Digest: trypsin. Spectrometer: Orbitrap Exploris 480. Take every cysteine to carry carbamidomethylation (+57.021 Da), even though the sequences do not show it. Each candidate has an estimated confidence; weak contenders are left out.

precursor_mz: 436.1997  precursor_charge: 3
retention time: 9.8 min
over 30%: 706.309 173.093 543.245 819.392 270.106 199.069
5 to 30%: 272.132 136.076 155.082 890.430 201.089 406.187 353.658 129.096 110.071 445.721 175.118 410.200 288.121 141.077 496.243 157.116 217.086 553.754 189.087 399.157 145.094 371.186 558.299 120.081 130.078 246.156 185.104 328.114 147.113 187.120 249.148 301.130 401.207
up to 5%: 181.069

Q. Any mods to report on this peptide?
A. None.

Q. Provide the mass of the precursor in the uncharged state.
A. (m/z − 1.00728) × 3 = 1305.577 Da.

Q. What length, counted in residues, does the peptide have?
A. 11 amino acid residues.

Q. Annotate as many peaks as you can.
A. 175.118 y1 +R, 246.156 y2 +A, 406.187 y3 +C, 543.245 y4 +H, 706.309 y5 +Y, 353.658 y5^2, 819.392 y6 +L, 410.200 y6^2, 890.430 y7 +A, 445.721 y7^2, 496.243 y8^2 +T, 553.754 y9^2 +D, 201.089 b2 +AE, 173.093 a2, 288.121 a3, 301.130 YH internal, 110.071 imm. H, 136.076 imm. Y

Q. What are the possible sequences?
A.
1. AEDTALYHCAR | secure, 99%